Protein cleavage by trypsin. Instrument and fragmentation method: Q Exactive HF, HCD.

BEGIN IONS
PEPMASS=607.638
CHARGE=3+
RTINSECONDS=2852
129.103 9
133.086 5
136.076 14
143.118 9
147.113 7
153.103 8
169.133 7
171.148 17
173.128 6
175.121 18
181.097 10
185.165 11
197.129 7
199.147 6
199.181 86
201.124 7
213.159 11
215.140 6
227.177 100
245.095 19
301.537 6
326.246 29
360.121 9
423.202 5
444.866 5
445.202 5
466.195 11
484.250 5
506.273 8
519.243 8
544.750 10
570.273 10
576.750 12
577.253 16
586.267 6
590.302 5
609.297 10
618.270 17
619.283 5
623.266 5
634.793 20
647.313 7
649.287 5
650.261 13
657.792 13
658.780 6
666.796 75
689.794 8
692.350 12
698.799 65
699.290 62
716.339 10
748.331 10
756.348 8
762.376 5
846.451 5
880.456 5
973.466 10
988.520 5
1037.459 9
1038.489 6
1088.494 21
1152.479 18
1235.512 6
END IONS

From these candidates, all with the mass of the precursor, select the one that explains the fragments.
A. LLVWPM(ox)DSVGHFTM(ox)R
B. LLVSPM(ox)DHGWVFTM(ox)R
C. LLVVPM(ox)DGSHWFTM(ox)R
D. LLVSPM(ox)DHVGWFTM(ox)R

The answer is C, LLVVPM(ox)DGSHWFTM(ox)R. The b and y ion matches total 6 for A, 6 for B, 13 for C and 7 for D.

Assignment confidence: almost certain
Matched peaks: internal-VP-CO = 169.133; y_1+ = 175.121; internal-LV-CO = 185.165; internal-VP = 197.129; internal-VV = 199.147; a_2+ = 199.181; internal-LV = 213.159; b_2+ = 227.177; internal-PM(ox) = 245.095; b_3+ = 326.246; y_3+ = 423.202; y_4-CH4SO+ = 506.273; y_8++ = 519.243; y_9-CH4SO++ = 544.750; y_4+ = 570.273; y_9++ = 576.750; y_9++ iso1 = 577.253; y_10-CH4SO++ = 618.270; y_10++ = 650.261; y_11-CH4SO++ = 666.796; y_11-H2O++ = 689.794; y_5-CH4SO+ = 692.350; y_11++ = 698.799; y_12++ = 748.331; y_5+ = 756.348; y_8-CH4SO+ = 973.466; y_8+ = 1037.459; y_9-CH4SO+ = 1088.494; y_9+ = 1152.479